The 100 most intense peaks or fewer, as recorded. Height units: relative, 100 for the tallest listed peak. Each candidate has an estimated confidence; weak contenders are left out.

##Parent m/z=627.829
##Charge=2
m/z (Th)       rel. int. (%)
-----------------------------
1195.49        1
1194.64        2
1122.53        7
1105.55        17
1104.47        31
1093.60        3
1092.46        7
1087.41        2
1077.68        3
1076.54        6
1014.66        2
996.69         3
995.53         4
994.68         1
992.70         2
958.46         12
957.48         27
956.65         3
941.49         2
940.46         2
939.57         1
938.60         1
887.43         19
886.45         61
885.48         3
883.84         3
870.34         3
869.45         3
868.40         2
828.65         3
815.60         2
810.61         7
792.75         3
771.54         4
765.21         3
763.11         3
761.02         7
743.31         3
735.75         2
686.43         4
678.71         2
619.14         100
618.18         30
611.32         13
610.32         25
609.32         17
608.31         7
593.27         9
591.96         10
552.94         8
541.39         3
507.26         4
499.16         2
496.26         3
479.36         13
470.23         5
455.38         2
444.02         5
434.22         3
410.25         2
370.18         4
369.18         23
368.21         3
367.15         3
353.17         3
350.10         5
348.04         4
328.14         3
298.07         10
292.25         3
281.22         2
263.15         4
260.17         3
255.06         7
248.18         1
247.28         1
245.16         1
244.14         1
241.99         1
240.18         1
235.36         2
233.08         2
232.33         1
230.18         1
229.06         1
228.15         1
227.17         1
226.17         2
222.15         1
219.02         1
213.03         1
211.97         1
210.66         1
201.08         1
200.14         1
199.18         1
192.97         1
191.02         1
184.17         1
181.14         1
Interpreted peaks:
y2 298.07
y3 369.18
y9 995.53
y10 1092.46
b2 260.17
b6 608.31
b8 886.45
b9 957.48
b9 2+ 479.36
b10 1104.47
b8-H2O 868.40
b9-NH3 940.46
b10-NH3 1087.41
a7 743.31
prec-H2O 2+ 619.14
y3 13C 370.18
b8 13C 887.43
b9-NH3 13C 941.49
b9 13C 958.46
y10 13C 1093.60
b10 13C 1105.55
Candidate peptides:
1. R[Label:13C(6)]PGYGAYDAFK[Label:2H(4)], 99%
Chemical formula: C52[13C]6H77[2H]4N15O16
Matched intensity: 55%
Precursor neutral mass: 1253.643 Da
Residues the ladder does not order: G3-A6, Y7-D8

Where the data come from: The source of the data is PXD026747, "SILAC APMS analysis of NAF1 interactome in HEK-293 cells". Origin (species): Homo sapiens. Sample details: strain: Flp-In T-REx 293; material: cells; time: 3 h induction. enzyme=trypsin. Spectra were acquired on LTQ Orbitrap Elite. The fragment scans are low resolution (about ±0.5 m/z).